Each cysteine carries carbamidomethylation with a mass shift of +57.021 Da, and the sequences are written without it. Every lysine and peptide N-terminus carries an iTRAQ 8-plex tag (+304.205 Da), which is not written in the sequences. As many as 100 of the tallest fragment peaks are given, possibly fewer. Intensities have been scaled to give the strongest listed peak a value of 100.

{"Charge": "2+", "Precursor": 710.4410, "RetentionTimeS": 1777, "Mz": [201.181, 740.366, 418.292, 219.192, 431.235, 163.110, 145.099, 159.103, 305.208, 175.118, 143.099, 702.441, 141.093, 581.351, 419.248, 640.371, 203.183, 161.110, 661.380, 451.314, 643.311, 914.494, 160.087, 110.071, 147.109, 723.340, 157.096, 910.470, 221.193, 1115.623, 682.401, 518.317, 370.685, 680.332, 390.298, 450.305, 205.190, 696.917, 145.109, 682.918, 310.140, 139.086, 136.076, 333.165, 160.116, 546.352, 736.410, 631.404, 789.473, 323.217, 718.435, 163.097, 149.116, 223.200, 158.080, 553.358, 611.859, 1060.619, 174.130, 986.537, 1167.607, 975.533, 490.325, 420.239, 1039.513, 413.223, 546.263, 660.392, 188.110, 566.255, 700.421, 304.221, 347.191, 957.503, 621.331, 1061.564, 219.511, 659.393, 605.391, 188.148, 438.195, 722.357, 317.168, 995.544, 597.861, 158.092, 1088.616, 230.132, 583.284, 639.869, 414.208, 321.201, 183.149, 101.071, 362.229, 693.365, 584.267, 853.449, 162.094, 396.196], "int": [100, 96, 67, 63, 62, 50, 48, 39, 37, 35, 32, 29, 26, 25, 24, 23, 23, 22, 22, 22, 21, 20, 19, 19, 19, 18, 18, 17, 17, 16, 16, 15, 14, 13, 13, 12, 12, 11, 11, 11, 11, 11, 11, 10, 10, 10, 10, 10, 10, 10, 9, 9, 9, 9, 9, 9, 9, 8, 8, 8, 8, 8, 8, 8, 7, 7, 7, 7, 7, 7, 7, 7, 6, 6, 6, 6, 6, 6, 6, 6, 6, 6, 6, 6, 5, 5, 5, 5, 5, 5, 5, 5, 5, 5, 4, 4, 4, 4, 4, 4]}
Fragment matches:
419.248 b1
451.314 y1
490.325 a2
518.317 b2
605.391 y3
631.404 b3
700.421 b4-H2O
702.441 y4
718.435 b4
789.473 y5
Interpretation: NVLSPPGK
Conf.: fairly confident, 90%
PTMs: only the fixed ones; Calculated mass: 1418.8707 Da; Error: -2.3 ppm; Cleavages seen: 6 of 7; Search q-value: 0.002; Protein: Putative mitochondrial carnitine/acylcarnitine carrier protein (C7M84_021313, A0A3R7MSY4); Position in protein: 191-198; Taxon: Penaeus vannamei

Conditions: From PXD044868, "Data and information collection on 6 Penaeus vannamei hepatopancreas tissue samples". The material is from Penaeus vannamei. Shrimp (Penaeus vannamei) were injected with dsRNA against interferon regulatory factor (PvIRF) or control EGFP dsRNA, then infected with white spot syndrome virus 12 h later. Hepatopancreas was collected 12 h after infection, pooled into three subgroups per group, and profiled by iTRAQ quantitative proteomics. Protein cleavage by trypsin. Mass spectrometer: Q Exactive HF.